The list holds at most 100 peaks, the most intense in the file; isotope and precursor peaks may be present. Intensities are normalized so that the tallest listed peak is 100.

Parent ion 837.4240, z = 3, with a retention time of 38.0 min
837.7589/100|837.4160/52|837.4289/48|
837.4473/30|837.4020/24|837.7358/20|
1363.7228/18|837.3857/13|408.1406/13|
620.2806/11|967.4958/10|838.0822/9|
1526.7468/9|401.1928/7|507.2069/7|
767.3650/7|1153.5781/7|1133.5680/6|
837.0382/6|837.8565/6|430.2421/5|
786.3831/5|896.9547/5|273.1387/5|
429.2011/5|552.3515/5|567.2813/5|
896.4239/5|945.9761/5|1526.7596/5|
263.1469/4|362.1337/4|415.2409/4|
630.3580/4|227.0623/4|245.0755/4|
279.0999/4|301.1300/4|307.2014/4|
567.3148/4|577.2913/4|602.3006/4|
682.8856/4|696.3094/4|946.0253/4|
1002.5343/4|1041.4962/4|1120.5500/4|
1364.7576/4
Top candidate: EDYVLVAGHYPIWSIAEHGPTR
Probability: 90%
Elemental formula: C116H168N30O33
Mass error: +4.4 ppm
Backbone bonds with an ion: 10 of 21
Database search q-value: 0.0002
Species: Mus musculus
Residues whose order the peaks leave open: E1-D2, V6-H9, P11-I12, S14-I15, A16-H18, G19-R22
Peak annotations:
227.0623,b(2)-H2O
245.0755,b(2)
279.0999,int. DY
301.1300,int. HY
408.1406,b(3)
430.2421,y(4)
507.2069,b(4)
577.2913,y(10)++
620.2806,b(5)
767.3650,y(7)
837.4160,p+++
945.9761,y(17)++
967.4958,y(9)
1002.5343,y(18)++
1153.5781,y(10)
1363.7228,y(12)
1526.7596,y(13)

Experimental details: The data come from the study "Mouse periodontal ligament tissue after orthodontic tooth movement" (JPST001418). Taxon: Mus musculus. Sample details: strain: C57BL/6J; material: periodontal ligament, mesial side (compression); treatment: orthodontic tooth movement (Ni-Ti coil spring, 25 gf); time: 14 days. The digestion used trypsin. Run on TripleTOF 5600.